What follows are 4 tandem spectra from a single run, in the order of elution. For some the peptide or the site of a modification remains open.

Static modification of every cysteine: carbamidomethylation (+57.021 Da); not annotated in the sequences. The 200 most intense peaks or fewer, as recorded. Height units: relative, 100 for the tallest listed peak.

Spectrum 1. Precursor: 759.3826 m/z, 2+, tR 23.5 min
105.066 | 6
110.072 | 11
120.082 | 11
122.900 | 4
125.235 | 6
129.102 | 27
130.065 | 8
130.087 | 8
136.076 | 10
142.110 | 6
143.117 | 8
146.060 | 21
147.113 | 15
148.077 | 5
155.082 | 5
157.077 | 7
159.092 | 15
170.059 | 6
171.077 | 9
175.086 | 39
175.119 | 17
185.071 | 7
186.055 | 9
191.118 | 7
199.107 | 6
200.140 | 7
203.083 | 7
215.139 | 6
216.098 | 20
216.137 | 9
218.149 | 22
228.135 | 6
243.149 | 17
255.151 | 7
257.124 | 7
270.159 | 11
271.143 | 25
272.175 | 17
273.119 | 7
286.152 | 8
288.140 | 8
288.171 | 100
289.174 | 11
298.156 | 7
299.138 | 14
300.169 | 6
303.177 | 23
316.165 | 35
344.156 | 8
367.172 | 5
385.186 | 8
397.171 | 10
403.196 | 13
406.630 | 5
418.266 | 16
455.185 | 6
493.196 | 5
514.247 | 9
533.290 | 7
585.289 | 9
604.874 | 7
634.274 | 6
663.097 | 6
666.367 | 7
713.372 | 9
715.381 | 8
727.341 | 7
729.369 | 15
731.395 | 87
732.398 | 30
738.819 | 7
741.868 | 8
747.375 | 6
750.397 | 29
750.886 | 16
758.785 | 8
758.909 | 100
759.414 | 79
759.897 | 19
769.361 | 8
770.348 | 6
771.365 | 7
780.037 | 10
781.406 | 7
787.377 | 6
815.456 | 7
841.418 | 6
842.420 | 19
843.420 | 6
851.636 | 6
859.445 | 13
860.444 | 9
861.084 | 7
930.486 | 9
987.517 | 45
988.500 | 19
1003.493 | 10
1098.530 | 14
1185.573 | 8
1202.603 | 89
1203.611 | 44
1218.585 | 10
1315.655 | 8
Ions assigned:
| m/z | ion |
|---|---|
| 147.113 | y1 |
| 218.149 | y2 |
| 418.266 | y4 |
| 533.290 | y5 |
| 731.395 | y7 |
| 859.445 | y8 |
| 930.486 | y9 |
| 987.517 | y10 |
| 1202.603 | y12 |
| 316.165 | b2 |
| 403.196 | b3 |
| 787.377 | b7 |
| 129.102 | y1-H2O |
| 130.087 | y1-NH3 |
| 200.140 | y2-H2O |
| 713.372 | y7-H2O |
| 842.420 | y8-NH3 |
| 1098.530 | y11-NH3 |
| 1185.573 | y12-NH3 |
| 298.156 | b2-H2O |
| 385.186 | b3-H2O |
| 769.361 | b7-H2O |
| 770.348 | b7-NH3 |
| 175.086 | a1 |
| 288.171 | a2 |
| 199.107 | int(PT) |
| 216.098 | int(SQ) |
| 257.124 | int(QGA) |
| 273.119 | int(SQG) |
| 344.156 | int(SQGA) |
| 514.247 | int(PTDTV) |
| 585.289 | int(PTDTVA) |
| 159.092 | imm(W) |
| 289.174 | a2 M+1 |
| 732.398 | y7 M+1 |
| 843.420 | y8-NH3 M+1 |
| 860.444 | y8 M+1 |
| 1203.611 | y12 M+1 |
Leading candidate: W[Oxidation]LSQGAQPTDTVAK
P(correct): 0.75
Measured neutral mass: 1516.751 Da

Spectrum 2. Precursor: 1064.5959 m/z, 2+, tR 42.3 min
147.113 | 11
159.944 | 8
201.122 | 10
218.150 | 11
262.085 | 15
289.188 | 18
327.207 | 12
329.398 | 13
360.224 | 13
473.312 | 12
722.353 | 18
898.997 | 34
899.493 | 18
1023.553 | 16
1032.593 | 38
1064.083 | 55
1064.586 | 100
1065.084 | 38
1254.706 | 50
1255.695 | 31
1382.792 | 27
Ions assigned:
| m/z | ion |
|---|---|
| 147.113 | y1 |
| 218.150 | y2 |
| 289.188 | y3 |
| 360.224 | y4 |
| 473.312 | y5 |
| 1254.706 | y12 |
| 1382.792 | y13 |
| 327.207 | b3 |
| 201.122 | y2-NH3 |
| 262.085 | int(NM[Oxidation]) |
Leading candidate: VINM[Oxidation]ATVKPLDDELVIAAAK picked at isotope +1
P(correct): 0.90
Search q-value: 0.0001
Measured neutral mass: 2127.177 Da (M+1 peak)

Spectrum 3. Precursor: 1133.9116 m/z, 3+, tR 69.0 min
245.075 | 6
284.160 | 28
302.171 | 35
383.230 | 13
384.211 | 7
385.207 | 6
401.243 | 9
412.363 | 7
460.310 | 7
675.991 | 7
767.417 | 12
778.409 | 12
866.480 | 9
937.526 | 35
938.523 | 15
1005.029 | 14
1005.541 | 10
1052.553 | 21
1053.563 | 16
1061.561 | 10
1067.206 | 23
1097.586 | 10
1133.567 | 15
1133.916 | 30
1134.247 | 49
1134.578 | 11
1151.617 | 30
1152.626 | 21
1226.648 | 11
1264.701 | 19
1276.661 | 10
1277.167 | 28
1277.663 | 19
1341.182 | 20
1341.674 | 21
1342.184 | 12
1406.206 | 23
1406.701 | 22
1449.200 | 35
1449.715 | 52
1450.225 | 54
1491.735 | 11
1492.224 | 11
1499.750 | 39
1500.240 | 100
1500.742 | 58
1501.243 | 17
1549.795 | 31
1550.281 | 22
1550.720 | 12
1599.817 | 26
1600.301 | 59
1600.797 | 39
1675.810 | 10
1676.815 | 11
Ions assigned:
| m/z | ion |
|---|---|
| 767.417 | y6 |
| 384.211 | y6^2+ |
| 866.480 | y7 |
| 937.526 | y8 |
| 1052.553 | y9 |
| 1151.617 | y10 |
| 1264.701 | y11 |
| 778.409 | y13^2+ |
| 1005.029 | y17^2+ |
| 1061.561 | y18^2+ |
| 1276.661 | y22^2+ |
| 1341.182 | y23^2+ |
| 1449.200 | y25^2+ |
| 1499.750 | y26^2+ |
| 1599.817 | y28^2+ |
| 302.171 | b3 |
| 401.243 | b4 |
| 1675.810 | b15 |
| 1491.735 | b27^2+ |
| 284.160 | b3-H2O |
| 383.230 | b4-H2O |
| 1133.567 | precursor^3+ |
| 385.207 | int(VDAV) |
| 938.523 | y8 M+1 |
| 1053.563 | y9 M+1 |
| 1152.626 | y10 M+1 |
| 1277.167 | y22^2+ M+1 |
| 1277.663 | y22^2+ M+2 |
| 1341.674 | y23^2+ M+1 |
| 1342.184 | y23^2+ M+2 |
| 1500.240 | y26^2+ M+1 |
| 1500.742 | y26^2+ M+2 |
| 1501.243 | y26^2+ M+3 |
| 1676.815 | b15 M+1 |
Leading candidate: TVTVTSEETEEALREPAYQIVDAVHNVLER picked at isotope +1
P(correct): 0.99
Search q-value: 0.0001
Measured neutral mass: 3398.713 Da (M+1 peak)

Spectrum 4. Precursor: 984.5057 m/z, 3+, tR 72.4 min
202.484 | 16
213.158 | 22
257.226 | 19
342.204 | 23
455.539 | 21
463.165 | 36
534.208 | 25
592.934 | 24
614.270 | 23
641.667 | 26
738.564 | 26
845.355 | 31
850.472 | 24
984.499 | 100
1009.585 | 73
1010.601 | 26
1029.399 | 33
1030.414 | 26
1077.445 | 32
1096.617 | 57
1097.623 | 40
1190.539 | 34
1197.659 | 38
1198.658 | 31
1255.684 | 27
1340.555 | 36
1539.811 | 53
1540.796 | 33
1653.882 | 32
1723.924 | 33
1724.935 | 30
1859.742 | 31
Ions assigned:
| m/z | ion |
|---|---|
| 1009.585 | y9 |
| 1096.617 | y10 |
| 1197.659 | y11 |
| 1539.811 | y14 |
| 1723.924 | y16 |
| 1029.399 | b9 |
| 463.165 | b4-NH3 |
| 534.208 | b5-NH3 |
| 1097.623 | y10 M+1 |
| 1198.658 | y11 M+1 |
| 1724.935 | y16 M+1 |
Leading candidate: QM[Oxidation]FGAEGYEVVAINDLTSPSMLAHLLK picked at isotope +1
P(correct): 0.60
Measured neutral mass: 2950.495 Da (M+1 peak)

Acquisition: The study's record names Anaerostipes caccae and Pseudoramibacter alactolyticus. Proteomics of the chain-elongating bacteria Pseudoramibacter alactolyticus and Anaerostipes caccae grown on lactate with added acetate. For P. alactolyticus, the effect of leaving out acetate on the soluble proteome was also tested by comparing cultures grown on lactate with and without acetate. Experimental condition: material: cells; time: mid-exponential phase. Cleaved with trypsin. The mass spectrometer used was Q Exactive, with HCD as the fragmentation method.